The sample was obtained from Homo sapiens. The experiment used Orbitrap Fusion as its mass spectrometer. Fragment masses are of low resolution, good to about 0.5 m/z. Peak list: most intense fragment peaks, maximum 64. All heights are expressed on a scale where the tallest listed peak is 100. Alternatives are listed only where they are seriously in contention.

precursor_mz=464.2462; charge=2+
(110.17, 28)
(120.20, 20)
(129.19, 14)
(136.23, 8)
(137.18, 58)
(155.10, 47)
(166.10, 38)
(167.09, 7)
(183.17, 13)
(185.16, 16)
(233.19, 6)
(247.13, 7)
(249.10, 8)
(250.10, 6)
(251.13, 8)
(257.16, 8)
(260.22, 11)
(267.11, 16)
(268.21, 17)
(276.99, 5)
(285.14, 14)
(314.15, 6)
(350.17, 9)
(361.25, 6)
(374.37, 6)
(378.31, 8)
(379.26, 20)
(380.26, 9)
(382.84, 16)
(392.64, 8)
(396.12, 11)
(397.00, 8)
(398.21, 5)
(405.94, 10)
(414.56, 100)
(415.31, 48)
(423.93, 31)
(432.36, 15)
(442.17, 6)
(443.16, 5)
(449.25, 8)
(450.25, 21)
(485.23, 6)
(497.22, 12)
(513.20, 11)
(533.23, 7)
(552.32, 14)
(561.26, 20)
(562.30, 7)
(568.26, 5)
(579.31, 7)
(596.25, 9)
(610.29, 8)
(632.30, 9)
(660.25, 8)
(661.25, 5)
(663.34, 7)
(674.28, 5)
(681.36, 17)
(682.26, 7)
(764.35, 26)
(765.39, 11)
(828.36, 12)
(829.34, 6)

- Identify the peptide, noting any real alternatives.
  VM[+15.9949]EHFIK[+8.0142] [99%]

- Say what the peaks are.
  immonium H at 110.17; immonium F at 120.20; y1-H2O at 137.18; y1 at 155.10; b2 at 247.13; y2-NH3 at 251.13; y2 at 268.21; y6^2 at 414.56; y3 at 415.31; a4 at 485.23; b4 at 513.20; y4 at 552.32; a5 at 632.30; b5 at 660.25; y5-H2O at 663.34; y5 at 681.36; y5+i at 682.26; y6 at 828.36; y6+i at 829.34

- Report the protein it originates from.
  Endoplasmic reticulum chaperone BiP (HSPA5, P11021), residues 262 to 268.

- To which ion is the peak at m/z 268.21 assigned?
  For m/z 268.21, the assignment is y2: the last 2 residues (IK), charge 1+.

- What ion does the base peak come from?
  It is y6^2 at m/z 414.56: the last 6 residues (MEHFIK), charge 2+.